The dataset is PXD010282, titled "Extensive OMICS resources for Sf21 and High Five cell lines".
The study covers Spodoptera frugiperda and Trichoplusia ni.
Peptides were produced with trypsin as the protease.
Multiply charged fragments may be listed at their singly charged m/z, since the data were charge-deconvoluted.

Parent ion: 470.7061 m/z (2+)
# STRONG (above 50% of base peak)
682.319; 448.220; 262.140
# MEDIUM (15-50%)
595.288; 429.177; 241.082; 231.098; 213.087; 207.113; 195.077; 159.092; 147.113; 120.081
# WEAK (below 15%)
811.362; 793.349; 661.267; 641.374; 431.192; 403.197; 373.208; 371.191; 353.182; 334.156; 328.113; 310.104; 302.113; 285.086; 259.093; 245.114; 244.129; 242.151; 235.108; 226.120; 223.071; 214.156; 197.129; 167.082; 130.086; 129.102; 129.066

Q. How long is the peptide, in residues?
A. 7 residues in total.

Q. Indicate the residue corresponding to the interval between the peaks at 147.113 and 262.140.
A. The gap equals 115.027 and corresponds to aspartate (D), which has a residue mass of 115.027.

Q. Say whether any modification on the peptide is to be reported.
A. None.

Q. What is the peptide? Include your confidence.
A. EESFWDK
Posterior probability: 99%

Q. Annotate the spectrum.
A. 448.220 y3 | 682.319 y5 | 262.140 y2 | 120.081 Imm-F | 595.288 y4 | 159.092 Imm-W | 207.113 internal SF-28 | 147.113 y1 | 241.082 b2-18 | 231.098 a2 | 129.102 y1-18 | 130.086 y1-17 | 328.113 b3-18 | 235.108 internal SF | 302.113 internal WD | 811.362 y6 | 431.192 y3-17 | 244.129 y2-18 | 793.349 y6-18 | 259.093 b2 | 661.267 b5-18 | 245.114 y2-17 | 334.156 internal FW